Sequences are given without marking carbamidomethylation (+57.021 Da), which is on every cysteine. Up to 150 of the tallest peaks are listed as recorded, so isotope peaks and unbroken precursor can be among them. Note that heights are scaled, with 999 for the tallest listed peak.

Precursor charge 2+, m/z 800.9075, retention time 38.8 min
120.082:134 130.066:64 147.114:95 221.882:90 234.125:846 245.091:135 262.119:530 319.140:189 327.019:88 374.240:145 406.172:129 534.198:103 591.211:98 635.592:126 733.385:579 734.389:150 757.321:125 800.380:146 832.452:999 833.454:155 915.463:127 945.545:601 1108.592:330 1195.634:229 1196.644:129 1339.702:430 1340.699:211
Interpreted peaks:
  147.114 y1
  374.240 y3
  733.385 y7
  832.452 y8
  945.545 y9
  1108.592 y10
  1195.634 y11
  1339.702 y13
  262.119 b2
  319.140 b3
  406.172 b4
  245.091 b2-NH3
  234.125 a2
  120.082 imm F
  734.389 y7 13C
  833.454 y8 13C
  1196.644 y11 13C
  1340.699 y13 13C
Candidate: NFGSSYIVSNSANLK
Certainty: very strong
PTMs: none | Elemental formula: C70H109N19O24 | Calculated monoisotopic mass: 1599.7893 Da | Mass error: +7.0 ppm | Share of listed intensity explained: 86% | Protein match: Caspase recruitment domain-containing protein 8 (CARD8, Q9Y2G2) | Taxon: Homo sapiens | Neutral mass: 1599.800 Da | Residues whose order the peaks leave open: N1-F2, S9-A12, N13-L14

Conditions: The sample derives from Homo sapiens. Precursors were fragmented using HCD.